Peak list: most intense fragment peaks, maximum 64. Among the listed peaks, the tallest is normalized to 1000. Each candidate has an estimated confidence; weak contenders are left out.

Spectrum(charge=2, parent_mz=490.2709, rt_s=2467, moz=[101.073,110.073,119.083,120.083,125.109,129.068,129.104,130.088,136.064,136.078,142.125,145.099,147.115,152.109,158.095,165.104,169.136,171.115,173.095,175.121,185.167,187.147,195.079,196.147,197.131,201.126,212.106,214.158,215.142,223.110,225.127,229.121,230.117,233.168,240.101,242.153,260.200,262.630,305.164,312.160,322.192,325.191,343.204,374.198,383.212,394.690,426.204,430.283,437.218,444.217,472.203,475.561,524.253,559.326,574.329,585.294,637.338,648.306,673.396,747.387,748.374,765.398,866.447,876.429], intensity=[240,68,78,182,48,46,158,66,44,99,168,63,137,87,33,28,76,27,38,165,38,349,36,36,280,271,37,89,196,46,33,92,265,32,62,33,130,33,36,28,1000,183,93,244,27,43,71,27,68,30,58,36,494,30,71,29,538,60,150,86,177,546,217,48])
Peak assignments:
ion	m/z
y2+	322.192
y6+	765.398
y5+	637.338
y4+	524.253
a2+	187.147
b2-H2O+	197.131
int. IS	201.126
int. TQ	230.117
y6-H2O++	374.198
Q immonium	101.073
y7+	866.447
b2+	215.142
b3-H2O+	325.191
F immonium	120.083
y6-NH3+	748.374
y1+	175.121
b3+	343.204
int. QI-CO	214.158
y6-H2O+	747.387
y3+	437.218
int. TQ-H2O	212.106
y2-NH3+	305.164
y4++	262.630
y1-NH3+	158.095
int. QI	242.153
int. QISD	444.217
Interpretation: LTQISDFR, 99%
Formula: C43H70N12O14
Monoisotopic mass: 978.5134 Da
Error: +14.1 ppm
Matched intensity: 71%
Bond coverage: 7 of 7
Taxon: Carnobacterium maltaromaticum
Precursor neutral mass: 978.527 Da
Residues whose order the peaks leave open: none

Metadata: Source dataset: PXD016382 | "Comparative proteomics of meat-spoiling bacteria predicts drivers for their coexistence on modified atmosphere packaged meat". Sample details: material: bacterial cells; medium: meat simulation medium; time: exponential growth phase. Peptides were produced with trypsin as the protease. Acquired on Q Exactive HF-X with HCD.